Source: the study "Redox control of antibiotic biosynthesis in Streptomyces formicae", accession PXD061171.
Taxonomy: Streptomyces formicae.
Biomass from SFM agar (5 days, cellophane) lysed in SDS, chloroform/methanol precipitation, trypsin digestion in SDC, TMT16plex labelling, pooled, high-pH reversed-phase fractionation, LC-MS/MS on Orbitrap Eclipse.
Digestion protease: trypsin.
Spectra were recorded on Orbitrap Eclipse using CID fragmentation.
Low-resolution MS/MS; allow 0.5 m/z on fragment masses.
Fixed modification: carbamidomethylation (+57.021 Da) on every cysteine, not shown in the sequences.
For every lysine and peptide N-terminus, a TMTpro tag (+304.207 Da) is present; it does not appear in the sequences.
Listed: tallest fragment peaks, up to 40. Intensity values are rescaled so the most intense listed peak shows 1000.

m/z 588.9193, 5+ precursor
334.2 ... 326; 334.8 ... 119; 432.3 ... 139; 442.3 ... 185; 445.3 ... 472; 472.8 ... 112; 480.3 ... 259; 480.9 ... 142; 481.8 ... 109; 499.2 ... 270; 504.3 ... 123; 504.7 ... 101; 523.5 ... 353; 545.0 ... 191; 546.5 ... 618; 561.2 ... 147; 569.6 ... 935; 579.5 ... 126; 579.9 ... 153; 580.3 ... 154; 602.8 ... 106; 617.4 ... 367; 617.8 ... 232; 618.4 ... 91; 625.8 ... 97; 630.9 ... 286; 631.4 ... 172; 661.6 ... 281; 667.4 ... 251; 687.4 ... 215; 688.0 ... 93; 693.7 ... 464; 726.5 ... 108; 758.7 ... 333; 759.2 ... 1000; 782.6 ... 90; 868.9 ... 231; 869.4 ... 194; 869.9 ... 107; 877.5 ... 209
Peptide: HGPAPVVELPEHIGDEARPAIFER [99%]
Mods: only the fixed ones
Bond coverage: 10 of 23
Order not shown by the fragments: P3-A4, P5-V6, V7-E8, P10-H12, G14-D15, A17-R24
Fragment annotation:
334.2 ... 326 [b4 2+]; 334.8 ... 119 [?]; 432.3 ... 139 [b6 2+]; 442.3 ... 185 [b1]; 445.3 ... 472 [?]; 472.8 ... 112 [?]; 480.3 ... 259 [y8 2+]; 480.9 ... 142 [?]; 481.8 ... 109 [?]; 499.2 ... 270 [b2]; 504.3 ... 123 [?]; 504.7 ... 101 [?]; 523.5 ... 353 [b12 3+]; 545.0 ... 191 [y9 2+]; 546.5 ... 618 [b8 2+]; 561.2 ... 147 [b13 3+]; 569.6 ... 935 [?]; 579.5 ... 126 [?]; 579.9 ... 153 [?]; 580.3 ... 154 [?]; 602.8 ... 106 [?]; 617.4 ... 367 [y16 3+ or y5-H2O]; 617.8 ... 232 [?]; 618.4 ... 91 [?]; 625.8 ... 97 [?]; 630.9 ... 286 [y11 2+]; 631.4 ... 172 [?]; 661.6 ... 281 [b16 3+]; 667.4 ... 251 [b4]; 687.4 ... 215 [y12 2+]; 688.0 ... 93 [?]; 693.7 ... 464 [y18 3+]; 726.5 ... 108 [?]; 758.7 ... 333 [?]; 759.2 ... 1000 [?]; 782.6 ... 90 [?]; 868.9 ... 231 [y15 2+]; 869.4 ... 194 [?]; 869.9 ... 107 [?]; 877.5 ... 209 [?]